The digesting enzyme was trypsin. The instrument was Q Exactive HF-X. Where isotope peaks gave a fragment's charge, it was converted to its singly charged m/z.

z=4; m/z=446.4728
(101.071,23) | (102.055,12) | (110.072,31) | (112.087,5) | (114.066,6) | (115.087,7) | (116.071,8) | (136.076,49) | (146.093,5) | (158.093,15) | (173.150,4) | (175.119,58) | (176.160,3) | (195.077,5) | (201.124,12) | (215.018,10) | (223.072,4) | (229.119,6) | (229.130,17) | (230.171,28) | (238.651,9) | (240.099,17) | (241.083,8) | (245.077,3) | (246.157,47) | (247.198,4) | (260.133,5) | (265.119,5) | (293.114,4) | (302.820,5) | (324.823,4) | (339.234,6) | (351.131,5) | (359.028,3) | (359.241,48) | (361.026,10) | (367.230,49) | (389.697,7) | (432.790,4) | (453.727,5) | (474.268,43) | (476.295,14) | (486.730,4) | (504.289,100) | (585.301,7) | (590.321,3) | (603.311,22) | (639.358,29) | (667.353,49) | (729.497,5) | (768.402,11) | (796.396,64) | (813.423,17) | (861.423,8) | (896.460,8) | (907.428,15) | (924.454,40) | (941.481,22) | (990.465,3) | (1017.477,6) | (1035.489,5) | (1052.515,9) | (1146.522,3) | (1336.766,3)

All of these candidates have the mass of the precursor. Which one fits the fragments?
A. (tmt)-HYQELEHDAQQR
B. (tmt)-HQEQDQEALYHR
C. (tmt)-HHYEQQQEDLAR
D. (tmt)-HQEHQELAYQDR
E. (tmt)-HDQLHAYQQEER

Select C ((tmt)-HHYEQQQEDLAR).

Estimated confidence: almost certain, 99%
Fragment ions: immonium Q 101.071; immonium E 102.055; immonium H 110.072; immonium R-NH3 112.087; immonium Y 136.076; y1-NH3 158.093; y1 175.119; internal DL-CO 201.124; internal DL 229.119; y2-NH3 229.130; whole tag 230.171; internal ED 245.077; y2 246.157; internal YE-CO 265.119; internal YE 293.114; a1 339.234; y3 359.241; b1 367.230; b4-H2O(2+) 389.697; b5-H2O(2+) 453.727; y4 474.268; a2 476.295; b2 504.289; y5-H2O 585.301; y5 603.311; a3 639.358; b3 667.353; a4 768.402; b4 796.396; a5 896.460; b5-NH3 907.428; b5 924.454; b6-NH3 1035.489; b6 1052.515